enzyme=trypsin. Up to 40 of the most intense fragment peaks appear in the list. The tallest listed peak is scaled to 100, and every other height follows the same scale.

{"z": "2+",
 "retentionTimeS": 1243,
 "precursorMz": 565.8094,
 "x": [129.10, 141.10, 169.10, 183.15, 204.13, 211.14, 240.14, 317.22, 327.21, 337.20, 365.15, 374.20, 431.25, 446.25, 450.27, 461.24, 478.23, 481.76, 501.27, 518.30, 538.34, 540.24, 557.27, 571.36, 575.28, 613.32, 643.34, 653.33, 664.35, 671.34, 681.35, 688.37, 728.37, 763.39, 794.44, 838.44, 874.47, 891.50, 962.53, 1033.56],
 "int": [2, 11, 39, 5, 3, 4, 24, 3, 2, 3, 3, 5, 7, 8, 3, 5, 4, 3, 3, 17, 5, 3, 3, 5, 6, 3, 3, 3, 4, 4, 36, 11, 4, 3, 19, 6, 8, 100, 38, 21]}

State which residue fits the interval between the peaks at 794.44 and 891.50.
Difference 97.06, in line with proline (P) (residue mass 97.05).

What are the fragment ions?
- 129.10: y1-H2O
- 141.10: a2
- 169.10: b2
- 204.13: y2
- 240.14: b3
- 317.22: y3
- 446.25: y8++
- 450.27: b5
- 461.24: internal PLYS
- 478.23: internal LYSN
- 501.27: y5-NH3
- 518.30: y5
- 681.35: y6
- 688.37: internal PLYSNL
- 794.44: y7
- 874.47: y8-NH3
- 891.50: y8
- 962.53: y9
- 1033.56: y10

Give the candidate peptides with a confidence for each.
PAAPLYSNLGK
Conf.: confident